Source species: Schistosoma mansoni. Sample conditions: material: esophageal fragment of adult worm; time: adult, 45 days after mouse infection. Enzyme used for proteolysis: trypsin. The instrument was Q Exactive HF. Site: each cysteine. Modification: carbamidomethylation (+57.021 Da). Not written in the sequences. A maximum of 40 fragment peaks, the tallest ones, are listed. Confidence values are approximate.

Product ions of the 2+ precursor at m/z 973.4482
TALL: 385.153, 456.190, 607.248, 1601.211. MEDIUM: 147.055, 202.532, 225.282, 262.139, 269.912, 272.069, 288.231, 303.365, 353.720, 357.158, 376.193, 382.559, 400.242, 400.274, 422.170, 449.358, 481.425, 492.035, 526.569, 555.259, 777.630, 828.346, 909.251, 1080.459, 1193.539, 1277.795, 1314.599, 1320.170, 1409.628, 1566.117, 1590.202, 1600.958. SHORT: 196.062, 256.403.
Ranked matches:
- CQ[-17.0265]LAVAQLACQLGQCDK [possible]
Precursor neutral mass: 1944.882 Da
Marked peaks:
456.19  b4
385.15  b3
607.25  y5
555.26  b5
272.07  b2
422.17  y3
357.16  a3
262.14  y2